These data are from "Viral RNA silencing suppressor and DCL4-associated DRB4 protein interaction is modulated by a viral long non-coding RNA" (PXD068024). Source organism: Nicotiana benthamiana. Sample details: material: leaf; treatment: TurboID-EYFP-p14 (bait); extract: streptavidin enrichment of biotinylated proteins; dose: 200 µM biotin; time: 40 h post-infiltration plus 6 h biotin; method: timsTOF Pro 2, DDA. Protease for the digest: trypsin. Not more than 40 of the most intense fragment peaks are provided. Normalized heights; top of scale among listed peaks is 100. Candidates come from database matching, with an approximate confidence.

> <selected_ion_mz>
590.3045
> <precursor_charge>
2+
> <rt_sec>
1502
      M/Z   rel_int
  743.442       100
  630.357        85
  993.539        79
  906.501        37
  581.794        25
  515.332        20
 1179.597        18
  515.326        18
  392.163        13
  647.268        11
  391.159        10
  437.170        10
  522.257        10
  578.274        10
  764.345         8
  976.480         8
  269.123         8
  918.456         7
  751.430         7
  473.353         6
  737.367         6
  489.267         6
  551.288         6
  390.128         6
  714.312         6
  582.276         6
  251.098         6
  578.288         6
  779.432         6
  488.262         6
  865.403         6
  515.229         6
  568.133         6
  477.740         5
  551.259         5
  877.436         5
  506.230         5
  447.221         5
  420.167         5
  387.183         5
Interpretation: GESYLDVIQR - 99%
Elemental formula: C51H82N14O18; Calculated mass: 1178.5932 Da; Precursor mass error: +1.1 ppm; Neutral mass: 1178.594 Da
Peaks accounted for: b4+ at 437.170 | y8-H2O++ at 488.262 | y4+ at 515.332 | parent-NH3++ at 581.794 | y5+ at 630.357 | b6-H2O+ at 647.268 | y6+ at 743.442 | b7+ at 764.345 | b8+ at 877.436 | y7+ at 906.501 | y8+ at 993.539 | parent+ at 1179.597